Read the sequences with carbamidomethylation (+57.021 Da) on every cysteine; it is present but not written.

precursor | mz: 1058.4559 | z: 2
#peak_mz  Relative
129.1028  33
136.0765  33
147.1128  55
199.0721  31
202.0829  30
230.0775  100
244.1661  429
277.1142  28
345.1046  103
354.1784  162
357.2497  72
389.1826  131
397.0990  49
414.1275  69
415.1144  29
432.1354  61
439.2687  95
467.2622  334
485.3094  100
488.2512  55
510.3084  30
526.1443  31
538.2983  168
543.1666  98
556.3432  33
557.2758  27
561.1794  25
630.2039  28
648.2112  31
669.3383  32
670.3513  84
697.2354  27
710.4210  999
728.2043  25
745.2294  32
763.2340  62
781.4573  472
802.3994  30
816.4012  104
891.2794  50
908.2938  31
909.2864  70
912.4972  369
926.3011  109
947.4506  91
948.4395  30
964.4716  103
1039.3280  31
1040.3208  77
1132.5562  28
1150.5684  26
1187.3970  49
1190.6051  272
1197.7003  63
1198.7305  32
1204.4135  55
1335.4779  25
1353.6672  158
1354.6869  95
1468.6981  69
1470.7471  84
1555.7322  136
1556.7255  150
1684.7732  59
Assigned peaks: y1 at 147.11 | y2 at 244.17 | y3 at 357.25 | y5 at 485.31 | y6 at 556.34 | y8 at 710.42 | y9 at 781.46 | y10 at 912.50 | y12 at 1190.61 | y13 at 1353.67 | y14 at 1468.70 | y15 at 1555.73 | y16 at 1684.77 | b2 at 230.08 | b3 at 345.10 | b4 at 432.14 | b5 at 561.18 | b6 at 648.21 | b7 at 763.23 | b8 at 926.30 | b10 at 1204.41 | y1-H2O at 129.10 | b4-H2O at 414.13 | b4-NH3 at 415.11 | b5-H2O at 543.17 | b6-H2O at 630.20 | b7-H2O at 745.23 | b8-H2O at 908.29 | b9-H2O at 1039.33 | b9-NH3 at 1040.32 | a2 at 202.08 | internal PGAGA at 354.18 | internal PGAGAI at 467.26 | imm(Y) at 136.08 | y15 isotope at 1556.73
Sequences that fit:
1. DNDSESDYMFMAPGAGAIPK, probability 99%
Formula: C90H134N22O33S2; Monoisotopic mass: 2114.8925 Da; Precursor error: +2.2 ppm; Share of listed intensity explained: 74%; Protein match: Insulin receptor substrate 4 (IRS4, O14654); Observed mass: 2114.897 Da; Residues whose order the peaks leave open: D1-N2, M9-F10, P13-G14, G16-A17

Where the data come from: The sample under study is from Homo sapiens. The sample was digested using trypsin. The technique used to fragment the peptides was HCD.